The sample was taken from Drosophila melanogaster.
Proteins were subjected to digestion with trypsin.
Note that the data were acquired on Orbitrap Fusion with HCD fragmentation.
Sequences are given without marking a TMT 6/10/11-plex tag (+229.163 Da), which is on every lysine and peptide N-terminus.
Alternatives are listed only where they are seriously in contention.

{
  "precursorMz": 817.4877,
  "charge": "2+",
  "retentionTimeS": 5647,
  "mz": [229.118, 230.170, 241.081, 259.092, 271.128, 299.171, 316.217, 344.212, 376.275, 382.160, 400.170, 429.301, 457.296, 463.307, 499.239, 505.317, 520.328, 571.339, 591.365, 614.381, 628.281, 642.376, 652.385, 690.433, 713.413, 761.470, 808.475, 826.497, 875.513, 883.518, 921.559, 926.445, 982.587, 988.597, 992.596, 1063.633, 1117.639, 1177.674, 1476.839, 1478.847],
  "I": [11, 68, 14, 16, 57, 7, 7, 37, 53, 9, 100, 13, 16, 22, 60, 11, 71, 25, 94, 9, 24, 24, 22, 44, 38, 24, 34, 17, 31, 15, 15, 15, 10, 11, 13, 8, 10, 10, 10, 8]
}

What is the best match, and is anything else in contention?
NINAAIGVFEK
Confidence: 99%
Next best: none close

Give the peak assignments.
230.170 intact tag
376.275 y1
713.413 b5
344.212 b1
808.475 y5
571.339 b3
642.376 b4
652.385 y3
826.497 b6
457.296 b2
883.518 b7
921.559 y6
992.596 y7
429.301 a2
505.317 y2
982.587 b8
1177.674 y9
614.381 a4
1063.633 y8
316.217 a1
299.171 int(INA)

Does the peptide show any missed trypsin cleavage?
Missed cleavages: none.

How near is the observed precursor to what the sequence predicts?
The error is +0.2 ppm, given a calculated m/z of 817.4875.

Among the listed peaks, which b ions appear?
b1, b2, b3, b4, b5, b6, b7 and b8.